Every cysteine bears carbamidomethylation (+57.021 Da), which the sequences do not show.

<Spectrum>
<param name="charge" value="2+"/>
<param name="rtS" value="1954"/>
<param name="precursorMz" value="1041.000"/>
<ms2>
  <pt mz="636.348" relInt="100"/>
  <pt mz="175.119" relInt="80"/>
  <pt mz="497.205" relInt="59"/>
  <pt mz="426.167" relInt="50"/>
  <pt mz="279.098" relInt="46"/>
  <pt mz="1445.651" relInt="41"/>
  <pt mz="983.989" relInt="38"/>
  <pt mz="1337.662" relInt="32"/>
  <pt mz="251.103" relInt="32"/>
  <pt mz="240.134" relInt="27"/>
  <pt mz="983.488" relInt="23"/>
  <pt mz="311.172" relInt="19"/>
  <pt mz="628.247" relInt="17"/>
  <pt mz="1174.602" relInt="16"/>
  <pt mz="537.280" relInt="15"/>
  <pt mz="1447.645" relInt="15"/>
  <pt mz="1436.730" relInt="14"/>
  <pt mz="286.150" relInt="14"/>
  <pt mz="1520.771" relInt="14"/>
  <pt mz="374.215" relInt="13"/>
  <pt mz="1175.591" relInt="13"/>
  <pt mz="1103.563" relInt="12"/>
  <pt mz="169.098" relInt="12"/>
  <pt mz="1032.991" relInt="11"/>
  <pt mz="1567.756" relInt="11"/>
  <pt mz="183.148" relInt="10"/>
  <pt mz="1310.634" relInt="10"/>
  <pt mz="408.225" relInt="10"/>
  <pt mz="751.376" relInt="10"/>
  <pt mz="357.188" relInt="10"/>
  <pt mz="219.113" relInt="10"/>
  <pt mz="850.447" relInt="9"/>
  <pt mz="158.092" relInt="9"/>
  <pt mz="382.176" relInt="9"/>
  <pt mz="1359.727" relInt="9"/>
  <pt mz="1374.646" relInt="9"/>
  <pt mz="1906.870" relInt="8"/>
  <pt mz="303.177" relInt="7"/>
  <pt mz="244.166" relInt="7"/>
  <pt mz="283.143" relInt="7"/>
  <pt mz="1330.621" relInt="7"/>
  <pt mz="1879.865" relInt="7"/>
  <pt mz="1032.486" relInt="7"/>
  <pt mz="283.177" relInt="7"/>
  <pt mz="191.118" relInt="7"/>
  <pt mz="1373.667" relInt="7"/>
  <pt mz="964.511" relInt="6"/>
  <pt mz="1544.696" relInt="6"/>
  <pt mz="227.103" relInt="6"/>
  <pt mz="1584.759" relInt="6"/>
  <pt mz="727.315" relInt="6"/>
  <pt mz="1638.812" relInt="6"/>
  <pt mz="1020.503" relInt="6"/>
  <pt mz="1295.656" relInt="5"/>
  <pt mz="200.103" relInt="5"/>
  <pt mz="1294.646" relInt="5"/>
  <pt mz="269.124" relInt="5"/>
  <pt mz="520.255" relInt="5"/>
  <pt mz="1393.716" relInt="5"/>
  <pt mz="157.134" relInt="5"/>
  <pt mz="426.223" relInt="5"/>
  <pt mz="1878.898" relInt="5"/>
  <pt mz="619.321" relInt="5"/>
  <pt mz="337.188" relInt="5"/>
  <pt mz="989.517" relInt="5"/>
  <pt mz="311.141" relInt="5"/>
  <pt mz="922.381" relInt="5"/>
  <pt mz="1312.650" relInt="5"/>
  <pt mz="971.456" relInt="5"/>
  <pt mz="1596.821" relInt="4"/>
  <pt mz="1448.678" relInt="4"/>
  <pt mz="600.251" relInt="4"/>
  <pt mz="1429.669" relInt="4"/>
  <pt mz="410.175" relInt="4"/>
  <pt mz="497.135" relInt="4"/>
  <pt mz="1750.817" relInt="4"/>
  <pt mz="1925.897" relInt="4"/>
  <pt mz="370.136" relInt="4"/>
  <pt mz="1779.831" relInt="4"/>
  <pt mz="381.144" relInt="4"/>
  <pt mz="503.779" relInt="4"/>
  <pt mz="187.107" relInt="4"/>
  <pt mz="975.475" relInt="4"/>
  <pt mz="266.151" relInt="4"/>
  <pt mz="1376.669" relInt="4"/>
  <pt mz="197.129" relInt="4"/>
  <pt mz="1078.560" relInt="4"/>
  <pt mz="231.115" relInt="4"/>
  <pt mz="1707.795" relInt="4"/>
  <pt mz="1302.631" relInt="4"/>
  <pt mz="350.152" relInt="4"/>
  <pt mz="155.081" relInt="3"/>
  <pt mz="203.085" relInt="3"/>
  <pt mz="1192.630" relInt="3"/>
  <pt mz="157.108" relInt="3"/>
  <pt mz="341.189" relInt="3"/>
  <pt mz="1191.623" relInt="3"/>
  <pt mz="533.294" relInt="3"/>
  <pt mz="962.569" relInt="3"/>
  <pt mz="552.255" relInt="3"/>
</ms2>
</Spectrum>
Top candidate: DYFAMVYANRVDVYAQR - 0.99
Formula: C94H137N25O27S | Theoretical neutral mass: 2079.9836 Da | Explained intensity: 71% | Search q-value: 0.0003
Assignments: 157.108: y1-H2O | 158.092: y1-NH3 | 175.119: y1 | 191.118: int FA-CO | 200.103: int AQ | 203.085: int AM | 219.113: int FA | 231.115: int MV | 251.103: a2 | 279.098: b2 | 283.143: int YF-CO | 286.150: y2-NH3 | 303.177: y2 | 311.141: int YF | 350.152: int FAM | 357.188: y3-NH3 | 374.215: y3 | 382.176: int YFA | 426.167: b3 | 497.205: b4 | 503.779: y8 2+ | 520.255: y4-NH3 | 537.280: y4 | 600.251: a5 | 619.321: y5-NH3 | 628.247: b5 | 636.348: y5 | 727.315: b6 | 751.376: y6 | 850.447: y7 | 983.488: y16 2+ | 983.989: y16 2+ isotope | 989.517: y8-NH3 | 1032.486: precursor-NH3 2+ | 1032.991: precursor-NH3 2+ isotope | 1103.563: y9-NH3 | 1174.602: y10-NH3 | 1191.623: y10 | 1192.630: y10 isotope | 1302.631: a11 | 1330.621: b11 | 1337.662: y11-NH3 | 1436.730: y12-NH3 | 1445.651: b12 | 1567.756: y13-NH3 | 1638.812: y14-NH3 | 1707.795: b14 | 1878.898: a16 | 1906.870: b16

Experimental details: The sample derives from Nitrospira moscoviensis. The digest was prepared with trypsin. The instrument used was Q Exactive.